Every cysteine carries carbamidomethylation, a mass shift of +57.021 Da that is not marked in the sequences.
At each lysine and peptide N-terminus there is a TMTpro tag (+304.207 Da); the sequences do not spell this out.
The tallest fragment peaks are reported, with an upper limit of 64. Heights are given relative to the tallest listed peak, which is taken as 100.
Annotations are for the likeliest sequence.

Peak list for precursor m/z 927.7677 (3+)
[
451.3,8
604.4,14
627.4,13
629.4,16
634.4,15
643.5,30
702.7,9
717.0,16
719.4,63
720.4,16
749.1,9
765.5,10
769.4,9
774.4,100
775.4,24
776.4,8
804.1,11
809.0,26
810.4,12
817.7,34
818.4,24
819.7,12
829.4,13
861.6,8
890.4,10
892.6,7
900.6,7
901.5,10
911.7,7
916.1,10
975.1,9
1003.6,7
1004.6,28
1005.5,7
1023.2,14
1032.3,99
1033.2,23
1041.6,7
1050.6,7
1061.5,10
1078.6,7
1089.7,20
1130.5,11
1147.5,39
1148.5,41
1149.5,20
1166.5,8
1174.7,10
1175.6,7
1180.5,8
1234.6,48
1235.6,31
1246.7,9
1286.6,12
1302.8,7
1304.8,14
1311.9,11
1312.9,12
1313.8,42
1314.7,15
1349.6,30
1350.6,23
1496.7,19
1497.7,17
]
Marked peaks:
627.4 → y5
774.4 → y6 +F
1050.6 → y8 +FE
1147.5 → y9 +P
1234.6 → y10 +S
1349.6 → y11 +D
1496.7 → y12 +F
749.1 → y12++
817.7 → y13++ +H
975.1 → y18++
1003.6 → y19++ +G
1032.3 → y20++ +G
1089.7 → y21++ +N[Deamidated]
1174.7 → y23++ +GL
604.4 → b3 +EGL
719.4 → b4 +N[Deamidated]
776.4 → b5 +G
890.4 → b7 +GG
1061.5 → b10 +GGG
1148.5 → b11 +S
643.5 → b12++ +H
717.0 → b13++ +F
1180.5 → b21++
634.4 → b12-H2O++
765.5 → b14-H2O++
809.0 → b15-H2O++ or y13-NH3++
1004.6 → b9 or b18++
1130.5 → b11-H2O or y9-NH3
720.4 → b4 M+1
775.4 → y6 M+1
1149.5 → b11 M+1
1235.6 → y10 M+1
1350.6 → y11 M+1
1497.7 → y12 M+1
Best match: EGLN[Deamidated]GGGGGGSHFDSPFEFGFTFR (0.98)
PTMs: deamidation on N4; Monoisotopic mass: 2780.2791 Da; Precursor mass error: +0.8 ppm; Intensity explained: 71%; Protein match: DnaJ homolog subfamily B member 6 (DNAJB6, O75190); Taxon: Homo sapiens; Precursor neutral mass: 2780.281 Da

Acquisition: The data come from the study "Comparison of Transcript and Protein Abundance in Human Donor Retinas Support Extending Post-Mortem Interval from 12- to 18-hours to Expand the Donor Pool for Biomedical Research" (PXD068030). Sample organism: Homo sapiens. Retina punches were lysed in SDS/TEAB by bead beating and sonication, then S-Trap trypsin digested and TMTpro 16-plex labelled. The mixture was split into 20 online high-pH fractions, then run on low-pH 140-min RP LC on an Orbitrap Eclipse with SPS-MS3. Cleaved with trypsin. Fragmentation was carried out by CID, with Orbitrap Eclipse as the instrument. Fragment m/z values are accurate only to about 0.5.